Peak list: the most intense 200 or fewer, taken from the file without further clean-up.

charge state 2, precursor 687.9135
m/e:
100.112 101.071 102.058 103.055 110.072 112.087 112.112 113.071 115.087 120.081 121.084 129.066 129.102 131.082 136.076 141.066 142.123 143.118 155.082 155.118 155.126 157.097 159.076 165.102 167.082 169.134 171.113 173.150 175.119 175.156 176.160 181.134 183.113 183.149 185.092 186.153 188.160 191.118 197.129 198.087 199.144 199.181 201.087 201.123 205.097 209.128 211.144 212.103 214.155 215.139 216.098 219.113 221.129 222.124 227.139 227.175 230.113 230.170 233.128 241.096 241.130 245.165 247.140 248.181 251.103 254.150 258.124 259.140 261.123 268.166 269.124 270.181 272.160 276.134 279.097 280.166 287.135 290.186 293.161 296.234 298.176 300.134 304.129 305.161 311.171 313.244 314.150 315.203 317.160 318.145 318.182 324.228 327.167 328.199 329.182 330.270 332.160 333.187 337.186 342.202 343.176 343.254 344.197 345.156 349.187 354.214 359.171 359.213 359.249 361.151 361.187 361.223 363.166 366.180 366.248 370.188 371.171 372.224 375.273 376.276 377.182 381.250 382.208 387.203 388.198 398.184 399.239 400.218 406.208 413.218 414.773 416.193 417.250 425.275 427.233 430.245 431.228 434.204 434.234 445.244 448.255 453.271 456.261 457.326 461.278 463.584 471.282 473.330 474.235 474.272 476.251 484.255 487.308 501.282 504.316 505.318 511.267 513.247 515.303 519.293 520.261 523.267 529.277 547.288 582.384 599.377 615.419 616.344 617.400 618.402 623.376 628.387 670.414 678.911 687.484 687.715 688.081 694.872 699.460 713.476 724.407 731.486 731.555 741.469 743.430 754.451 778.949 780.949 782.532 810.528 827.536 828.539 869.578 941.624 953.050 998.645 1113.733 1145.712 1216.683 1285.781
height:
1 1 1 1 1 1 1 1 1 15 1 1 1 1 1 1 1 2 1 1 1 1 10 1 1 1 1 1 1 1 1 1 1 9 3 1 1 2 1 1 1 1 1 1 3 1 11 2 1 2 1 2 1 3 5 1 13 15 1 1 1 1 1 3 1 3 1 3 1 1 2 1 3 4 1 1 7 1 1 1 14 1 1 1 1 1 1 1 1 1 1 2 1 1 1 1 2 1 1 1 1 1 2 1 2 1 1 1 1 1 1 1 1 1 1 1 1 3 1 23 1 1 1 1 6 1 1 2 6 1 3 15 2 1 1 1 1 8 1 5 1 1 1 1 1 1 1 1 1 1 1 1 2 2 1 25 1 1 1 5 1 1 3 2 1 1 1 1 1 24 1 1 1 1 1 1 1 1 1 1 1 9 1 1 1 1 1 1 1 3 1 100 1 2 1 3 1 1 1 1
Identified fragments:
y1+ 376.28
y2+ 505.32
y3+ 618.40
y4+ 731.49
y5+ 828.54
y5++ 414.77
y6+ 941.62
y7+ 998.65
y8+ 1145.71
b2+ 159.08
b3+ 230.11
b4+ 377.18
b5+ 434.20
b6+ 547.29
y1-NH3+ 359.25
y2-H2O+ 487.31
y4-H2O+ 713.48
y5-H2O+ 810.53
y10-H2O++ 628.39
b2-H2O+ 141.07
b3-H2O+ 212.10
b4-H2O+ 359.17
b5-H2O+ 416.19
b6-H2O+ 529.28
a4+ 349.19
a5+ 406.21
a6+ 519.29
precursor-H2O++ 678.91
internal-GA-CO 101.07
internal-GA 129.07
internal-GI-CO 143.12
internal-GI 171.11
internal-IP-CO 183.15
internal-AF-CO 191.12
internal-LI-CO 199.18
internal-FG 205.10
internal-IP 211.14
internal-AF 219.11
internal-LI 227.18
internal-GIP 268.17
internal-GAF 276.13
internal-FGI 318.18
internal-IPL 324.23
internal-GIPL 381.25
internal-PLIE 453.27
imm(F) 120.08
whole tag 230.17
imm(F) M+1 121.08
Potential peptides:
1. TGAFGIPLIEK(tmt) | 0.99
Formula: C62[13C]4H108N13[15N]O17; Mass error: +0.2 ppm; Share of listed intensity explained: 71%; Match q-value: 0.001; From protein: DEAD-box ATP-dependent RNA helicase CshA (cshA, Q99SH6); Residues: 53-63; Order not shown by the fragments: T1-G2

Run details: This sample is of Staphylococcus aureus origin. Experimental condition: tmt mix: ticagrelor doses and temperatures (2D thermal proteome profiling). Digestion of the proteins employed trypsin. Instrument: Q Exactive.